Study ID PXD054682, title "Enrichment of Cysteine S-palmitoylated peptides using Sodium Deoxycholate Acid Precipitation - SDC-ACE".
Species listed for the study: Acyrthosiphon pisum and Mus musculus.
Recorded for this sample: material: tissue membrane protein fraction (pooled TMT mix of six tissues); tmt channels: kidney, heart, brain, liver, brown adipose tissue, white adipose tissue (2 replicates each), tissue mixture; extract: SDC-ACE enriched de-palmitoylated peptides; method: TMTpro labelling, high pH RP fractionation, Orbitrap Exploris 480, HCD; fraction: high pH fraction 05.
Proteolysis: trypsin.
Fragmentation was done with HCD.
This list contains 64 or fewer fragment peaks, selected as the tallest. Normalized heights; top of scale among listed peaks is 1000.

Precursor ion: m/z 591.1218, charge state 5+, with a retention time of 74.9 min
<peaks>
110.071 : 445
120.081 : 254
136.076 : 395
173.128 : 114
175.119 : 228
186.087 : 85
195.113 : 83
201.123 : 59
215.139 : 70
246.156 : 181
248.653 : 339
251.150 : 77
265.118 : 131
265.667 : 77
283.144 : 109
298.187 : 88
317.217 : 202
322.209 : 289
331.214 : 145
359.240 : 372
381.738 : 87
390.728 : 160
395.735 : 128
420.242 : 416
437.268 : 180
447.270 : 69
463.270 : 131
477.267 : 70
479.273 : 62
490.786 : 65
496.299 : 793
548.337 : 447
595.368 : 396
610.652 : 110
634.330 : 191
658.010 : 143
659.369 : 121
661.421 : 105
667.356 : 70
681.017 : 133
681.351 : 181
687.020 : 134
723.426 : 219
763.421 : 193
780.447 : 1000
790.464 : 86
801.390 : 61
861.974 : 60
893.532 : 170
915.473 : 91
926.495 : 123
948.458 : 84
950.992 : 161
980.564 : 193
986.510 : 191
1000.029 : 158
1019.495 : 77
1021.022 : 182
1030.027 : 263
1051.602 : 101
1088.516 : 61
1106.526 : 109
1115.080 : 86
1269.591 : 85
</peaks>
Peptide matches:
1. DK[+304.2071]LEYFEERPFAAASIGQVHLAR	99%
Modified residues: a TMTpro tag on K2
Formula: C128[13C]7H208N34[15N]2O38
Share of listed intensity explained: 80%
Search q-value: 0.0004
Order not fixed by the main ion series: D1-K2, E8-A12
Assignments:
- y1, 175.12
- y2, 246.16
- y3, 359.24
- y4, 496.30
- y4++, 248.65
- y5, 595.37
- y5++, 298.19
- y6, 723.43
- y7, 780.45
- y7++, 390.73
- y8, 893.53
- y8++, 447.27
- y9, 980.56
- y9++, 490.79
- y10, 1051.60
- y16++, 861.97
- y17++, 926.50
- y18++, 1000.03
- b2, 548.34
- b3, 661.42
- b3++, 331.21
- b4, 790.46
- b4++, 395.74
- b5++, 477.27
- b12++, 915.47
- b12+++, 610.65
- b13++, 950.99
- b13+++, 634.33
- b14++, 986.51
- b14+++, 658.01
- b15++, 1030.03
- b15+++, 687.02
- b17++, 1115.08
- y4-NH3, 479.27
- y7-NH3, 763.42
- b2-H2O++, 265.67
- b3-H2O++, 322.21
- b15-H2O++, 1021.02
- int. SI-CO, 173.13
- int. GQ, 186.09
- int. SI, 201.12
- int. HL, 251.15
- immonium H, 110.07
- immonium F, 120.08
- immonium Y, 136.08